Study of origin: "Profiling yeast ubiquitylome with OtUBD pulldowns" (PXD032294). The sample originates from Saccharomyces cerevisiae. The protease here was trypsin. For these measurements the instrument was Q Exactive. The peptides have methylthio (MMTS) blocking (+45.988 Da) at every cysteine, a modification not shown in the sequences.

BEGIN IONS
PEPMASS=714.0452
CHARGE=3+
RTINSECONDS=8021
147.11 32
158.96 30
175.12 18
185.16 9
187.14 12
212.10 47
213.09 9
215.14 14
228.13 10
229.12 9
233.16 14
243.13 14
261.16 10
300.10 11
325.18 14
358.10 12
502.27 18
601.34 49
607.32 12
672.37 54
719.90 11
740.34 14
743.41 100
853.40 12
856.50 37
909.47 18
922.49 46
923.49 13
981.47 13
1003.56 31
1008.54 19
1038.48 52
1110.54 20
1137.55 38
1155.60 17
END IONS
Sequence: EQIHSITNDVFLAAVNVNR (prob. 90%)
Modifications: none
Precursor error: +3.0 ppm
Source protein: Probable tubulin--tyrosine ligase PBY1 (PBY1, P38254)
Observed mass: 2139.114 Da
Fragment assignments: y1 (175.12); internal IT-CO (187.14); internal IT (215.14); internal FL-CO (233.16); internal FL (261.16); y4 (502.27); y5 (601.34); y6 (672.37); y7 (743.41); y8 (856.50); y9 (1003.56); b9 (1038.48); b10 (1137.55)